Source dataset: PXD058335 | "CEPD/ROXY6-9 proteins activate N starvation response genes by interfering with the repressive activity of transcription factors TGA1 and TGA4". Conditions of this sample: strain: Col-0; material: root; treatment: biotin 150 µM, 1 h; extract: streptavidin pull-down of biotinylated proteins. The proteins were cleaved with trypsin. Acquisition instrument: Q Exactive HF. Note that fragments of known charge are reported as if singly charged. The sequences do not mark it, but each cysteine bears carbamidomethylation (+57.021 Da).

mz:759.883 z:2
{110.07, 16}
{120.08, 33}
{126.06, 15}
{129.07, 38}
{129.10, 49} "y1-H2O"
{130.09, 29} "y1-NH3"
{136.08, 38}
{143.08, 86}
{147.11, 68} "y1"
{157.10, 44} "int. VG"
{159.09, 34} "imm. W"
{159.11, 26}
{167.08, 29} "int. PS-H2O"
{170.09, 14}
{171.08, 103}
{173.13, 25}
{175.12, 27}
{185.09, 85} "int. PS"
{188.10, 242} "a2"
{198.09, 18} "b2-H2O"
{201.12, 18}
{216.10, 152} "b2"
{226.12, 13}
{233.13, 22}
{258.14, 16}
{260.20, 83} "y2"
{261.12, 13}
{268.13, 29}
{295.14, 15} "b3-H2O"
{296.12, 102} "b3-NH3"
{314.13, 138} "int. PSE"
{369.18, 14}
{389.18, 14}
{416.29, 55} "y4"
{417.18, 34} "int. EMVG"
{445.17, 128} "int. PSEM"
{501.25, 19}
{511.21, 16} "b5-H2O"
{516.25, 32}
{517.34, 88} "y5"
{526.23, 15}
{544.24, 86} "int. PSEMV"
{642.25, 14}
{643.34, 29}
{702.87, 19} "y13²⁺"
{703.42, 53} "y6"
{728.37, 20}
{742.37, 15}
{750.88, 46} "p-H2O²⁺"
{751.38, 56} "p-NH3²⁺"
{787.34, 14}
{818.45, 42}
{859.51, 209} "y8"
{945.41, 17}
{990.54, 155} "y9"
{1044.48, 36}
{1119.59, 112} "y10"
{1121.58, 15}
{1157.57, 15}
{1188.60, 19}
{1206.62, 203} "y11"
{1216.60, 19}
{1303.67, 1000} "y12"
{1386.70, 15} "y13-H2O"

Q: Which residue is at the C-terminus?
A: It is lysine (K).

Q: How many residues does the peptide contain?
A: It contains 14 residues.

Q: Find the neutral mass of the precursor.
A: 1517.751 Da; that is (m/z − 1.00728) times 2.

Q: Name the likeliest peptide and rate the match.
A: NTPSEMVGWTGVIK - firm, 99%

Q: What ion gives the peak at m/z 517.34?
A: That's y5 at m/z 517.34, in other words the last 5 residues (TGVIK), charge 1+.

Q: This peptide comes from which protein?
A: Chromatin structure-remodeling complex protein SYD (SYD, F4IHS2), residues 420 to 433 (other genes whose proteins hold it: 4).